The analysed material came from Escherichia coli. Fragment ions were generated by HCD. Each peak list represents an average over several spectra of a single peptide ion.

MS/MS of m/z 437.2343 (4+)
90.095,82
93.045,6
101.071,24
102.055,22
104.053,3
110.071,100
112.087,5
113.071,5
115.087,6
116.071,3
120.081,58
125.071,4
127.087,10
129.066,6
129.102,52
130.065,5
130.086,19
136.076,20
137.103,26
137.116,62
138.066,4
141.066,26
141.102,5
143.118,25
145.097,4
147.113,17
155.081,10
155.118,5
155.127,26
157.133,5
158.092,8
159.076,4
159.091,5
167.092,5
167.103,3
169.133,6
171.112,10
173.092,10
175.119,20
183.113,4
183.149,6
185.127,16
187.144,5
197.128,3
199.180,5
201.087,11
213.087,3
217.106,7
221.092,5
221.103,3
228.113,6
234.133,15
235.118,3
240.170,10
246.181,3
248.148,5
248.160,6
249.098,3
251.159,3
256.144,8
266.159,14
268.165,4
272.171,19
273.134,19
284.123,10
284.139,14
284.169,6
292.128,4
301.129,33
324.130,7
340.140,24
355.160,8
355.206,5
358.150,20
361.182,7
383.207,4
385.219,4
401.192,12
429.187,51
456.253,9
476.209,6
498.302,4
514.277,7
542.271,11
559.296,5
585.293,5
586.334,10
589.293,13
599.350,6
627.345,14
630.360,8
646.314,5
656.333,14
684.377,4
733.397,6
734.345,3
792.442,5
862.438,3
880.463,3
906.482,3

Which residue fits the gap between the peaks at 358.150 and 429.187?
The interval measures 71.037 and matches alanine (A), residue mass 71.037.

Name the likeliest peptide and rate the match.
HYGALQGLNK(+8.01)AETAEK(+8.01)
ID confidence: 99%

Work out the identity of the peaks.
m/z 110.071: H immonium
m/z 137.116: y1-H2O
m/z 429.187: b4
m/z 301.129: b2
m/z 155.127: y1
m/z 101.071: Q immonium
m/z 340.140: b3-H2O
m/z 102.055: E immonium
m/z 358.150: b3
m/z 136.076: Y immonium
m/z 273.134: a2
m/z 656.333: y6
m/z 266.159: y2-H2O
m/z 401.192: a4
m/z 542.271: b5
m/z 456.253: y4
m/z 514.277: a5
m/z 284.169: y2
m/z 355.206: y3
m/z 585.293: y5
m/z 792.442: y7
m/z 292.128: internal YGA
m/z 906.482: y8

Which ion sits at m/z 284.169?
The ion observed at m/z 284.169 is y2. It represents the last 2 residues (EK), charge 1+.

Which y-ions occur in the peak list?
y1, y2, y3, y4, y5, y6, y7 and y8.

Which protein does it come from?
2,3-bisphosphoglycerate-dependent phosphoglycerate mutase (gpmA, P62707), residues 91 to 106.